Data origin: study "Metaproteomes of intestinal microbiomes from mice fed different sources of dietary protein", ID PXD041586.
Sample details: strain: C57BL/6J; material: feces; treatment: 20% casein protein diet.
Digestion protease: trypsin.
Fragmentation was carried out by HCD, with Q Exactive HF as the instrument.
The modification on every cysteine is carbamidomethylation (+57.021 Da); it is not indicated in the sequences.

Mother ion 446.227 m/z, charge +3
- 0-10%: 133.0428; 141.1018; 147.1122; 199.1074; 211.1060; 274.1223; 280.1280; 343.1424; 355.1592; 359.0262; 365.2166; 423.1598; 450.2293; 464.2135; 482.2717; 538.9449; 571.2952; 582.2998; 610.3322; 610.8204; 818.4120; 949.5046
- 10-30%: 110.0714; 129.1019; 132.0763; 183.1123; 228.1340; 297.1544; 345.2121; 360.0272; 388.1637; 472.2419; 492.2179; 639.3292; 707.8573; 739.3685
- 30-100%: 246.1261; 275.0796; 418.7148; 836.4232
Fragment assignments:
immonium H: 110.07
y(1)-H2O: 129.10
immonium C(cam): 133.04
y(1): 147.11
int. PT: 199.11
b(2)-NH3: 211.11
b(2): 228.13
int. CI-CO: 246.13
int. CI: 274.12
int. NC: 275.08
y(5)-NH3²⁺: 297.15
y(3): 345.21
int. PEQ: 355.16
b(3): 388.16
y(7)²⁺: 418.71
y(4): 482.27
int. PEQH: 492.22
y(5): 610.33
y(6): 739.37
y(7)-H2O: 818.41
y(7): 836.42
y(8): 949.50
Best hit: INCIPEQHPTK - very high, 99%
PTMs: only the fixed ones
Bonds covered: 8 of 10
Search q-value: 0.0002
Protein match: Sucrase-isomaltase, intestinal (Sis, F8VQM5)
Protein positions: 65-75
Measured neutral mass: 1335.659 Da
Order not fixed by the main ion series: I1-N2, P9-T10